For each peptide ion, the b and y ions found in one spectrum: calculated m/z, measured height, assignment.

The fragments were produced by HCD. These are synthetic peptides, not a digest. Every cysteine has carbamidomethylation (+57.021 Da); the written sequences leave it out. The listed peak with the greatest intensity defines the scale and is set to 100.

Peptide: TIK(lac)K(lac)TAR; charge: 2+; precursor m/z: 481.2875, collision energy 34
860.520|5% <y6>, 747.436|100% <y5>, 615.371|1% <b4>, 547.320|32% <y4>, 430.764|3% <y6(2+)>,
415.255|2% <b3>, 374.222|13% <y5(2+)>, 347.204|13% <y3>, 274.164|1% <y4(2+)>, 246.156|4% <y2>,
215.139|6% <b2>, 175.119|7% <y1>

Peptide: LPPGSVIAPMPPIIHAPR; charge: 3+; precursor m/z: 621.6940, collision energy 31
1312.756|1% <y12>, 1270.723|1% <b13>, 1199.672|10% <y11>, 1128.635|20% <y10>, 1060.586|3% <b11>,
1031.582|4% <y9>, 963.533|10% <b10>, 900.541|38% <y8>, 832.493|3% <b9>, 826.969|8% <y16(2+)>,
803.489|41% <y7>, 778.443|1% <y15(2+)>, 735.440|31% <b8>, 706.436|5% <y6>, 664.403|4% <b7>,
600.340|10% <y11(2+)>, 593.352|19% <y5>, 564.821|5% <y10(2+)>, 551.319|16% <b6>, 480.268|26% <y4>,
450.774|100% <y8(2+)>, 402.248|25% <y7(2+)>, 365.218|3% <b4>, 353.722|3% <y6(2+)>, 343.209|20% <y3>,
308.197|7% <b3>, 297.180|3% <y5(2+)>, 272.172|39% <y2>, 240.638|3% <y4(2+)>, 211.144|27% <b2>,
175.119|28% <y1>

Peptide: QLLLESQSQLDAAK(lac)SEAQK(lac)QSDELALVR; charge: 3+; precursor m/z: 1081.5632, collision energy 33
1845.955|10% <y15>, 1645.839|45% <y14>, 1429.765|49% <y12>, 1397.727|21% <b13>, 1358.727|50% <y11>,
1336.649|11% <b23(2+)>, 1230.669|83% <y10>, 1030.553|94% <y9>, 902.494|92% <y8>, 815.462|25% <y7>,
812.451|14% <b7>, 700.435|47% <y6>, 597.361|18% <b5>, 571.393|33% <y5>, 458.309|45% <y4>,
387.271|38% <y3>, 355.234|52% <b3>, 274.187|36% <y2>, 242.150|17% <b2>, 175.119|100% <y1>

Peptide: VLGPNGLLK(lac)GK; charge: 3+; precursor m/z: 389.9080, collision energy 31
764.466|1% <b8>, 651.382|22% <b7>, 630.419|2% <y5>, 538.298|39% <b6>, 517.334|51% <y4>,
511.306|1% <b10(2+)>, 404.250|100% <y3>, 401.245|1% <y7(2+)>, 259.171|9% <y4(2+)>, 213.160|1% <b2>,
204.134|4% <y2>, 202.629|1% <y3(2+)>, 147.113|23% <y1>

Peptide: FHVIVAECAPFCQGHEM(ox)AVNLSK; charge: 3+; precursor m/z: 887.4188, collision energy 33
907.455|5% <y8>, 596.355|9% <b5>, 497.287|16% <b4>, 461.272|11% <y4>, 384.203|67% <b3>,
347.229|9% <y3>, 285.135|100% <b2>, 234.145|18% <y2>, 147.113|11% <y1>

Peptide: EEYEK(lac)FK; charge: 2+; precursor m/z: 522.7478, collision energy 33
786.403|88% <y5>, 623.340|83% <y4>, 494.297|100% <y3>, 449.695|6% <b6(2+)>, 393.705|9% <y5(2+)>,
294.181|68% <y2>, 259.092|19% <b2>, 147.113|42% <y1>

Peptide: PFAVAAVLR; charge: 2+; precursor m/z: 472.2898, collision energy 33
846.520|62% <y8>, 699.451|100% <y7>, 628.414|35% <y6>, 529.346|42% <y5>, 458.309|13% <y4>,
415.234|3% <b4>, 387.271|3% <y3>, 316.166|32% <b3>, 288.203|5% <y2>, 245.128|41% <b2>,
175.119|26% <y1>

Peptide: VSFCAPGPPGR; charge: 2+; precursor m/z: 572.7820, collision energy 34
1045.488|10% <y10>, 958.456|12% <y9>, 811.388|23% <y8>, 651.357|27% <y7>, 580.320|100% <y6>,
565.244|1% <b5>, 494.207|1% <b4>, 483.267|8% <y5>, 426.246|6% <y4>, 406.198|1% <y8(2+)>,
334.176|1% <b3>, 329.193|2% <y3>, 326.182|1% <y7(2+)>, 290.664|6% <y6(2+)>, 232.140|1% <y2>,
187.108|5% <b2>, 175.119|2% <y1>

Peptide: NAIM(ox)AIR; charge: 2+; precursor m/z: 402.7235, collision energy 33
690.397|11% <y6>, 619.360|52% <y5>, 506.276|100% <y4>, 359.240|60% <y3>, 310.183|8% <y5(2+)>,
299.171|20% <b3>, 288.203|16% <y2>, 253.641|2% <y4(2+)>, 186.087|63% <b2>, 175.119|93% <y1>

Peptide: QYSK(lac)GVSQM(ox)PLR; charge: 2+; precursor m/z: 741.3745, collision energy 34
1190.620|6% <y10>, 1103.588|3% <y9>, 903.472|12% <y8>, 846.450|4% <y7>, 747.382|100% <y6>,
677.345|2% <y11(2+)>, 660.350|15% <y5>, 385.256|8% <y3>, 379.161|2% <b3>, 292.129|4% <b2>,
288.203|2% <y2>, 175.119|24% <y1>